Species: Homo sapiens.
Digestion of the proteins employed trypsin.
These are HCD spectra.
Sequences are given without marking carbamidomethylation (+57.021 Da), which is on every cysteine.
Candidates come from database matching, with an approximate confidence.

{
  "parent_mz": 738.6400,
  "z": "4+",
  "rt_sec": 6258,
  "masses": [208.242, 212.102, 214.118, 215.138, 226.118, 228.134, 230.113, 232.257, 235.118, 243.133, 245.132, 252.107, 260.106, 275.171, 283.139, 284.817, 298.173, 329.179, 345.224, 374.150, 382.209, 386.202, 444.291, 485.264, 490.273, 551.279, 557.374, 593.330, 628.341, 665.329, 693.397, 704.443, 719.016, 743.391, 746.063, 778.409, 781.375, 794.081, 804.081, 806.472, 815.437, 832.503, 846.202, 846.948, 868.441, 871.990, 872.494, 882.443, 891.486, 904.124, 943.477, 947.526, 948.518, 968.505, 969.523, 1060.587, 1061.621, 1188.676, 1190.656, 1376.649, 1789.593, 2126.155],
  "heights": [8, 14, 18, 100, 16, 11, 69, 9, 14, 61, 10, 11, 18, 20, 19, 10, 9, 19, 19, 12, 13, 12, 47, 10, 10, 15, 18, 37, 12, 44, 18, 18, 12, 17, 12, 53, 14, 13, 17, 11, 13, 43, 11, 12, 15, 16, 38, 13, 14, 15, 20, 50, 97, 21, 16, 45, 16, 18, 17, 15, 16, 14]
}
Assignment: LETQVWEAHNPLTDKQIDQFLVVAR as its M+1 isotope [70%]; or LETQVWEAHN(deam)PLTDKQIDQFLVVAR [10%]; or LETQ(deam)VWEAHNPLTDKQIDQFLVVAR [10%]
Protein's organism: Homo sapiens
Explained peaks under the best match:
- a2, 215.138
- b2, 243.133
- y8, 947.526
- y4, 444.291
- y7, 832.503
- y15 2+ iso1, 872.494
- int TQV, 329.179
- y3, 345.224
- y10, 1188.676
- y5, 557.374
- y6, 704.443
- y15 2+, 871.990
- y20 3+, 794.081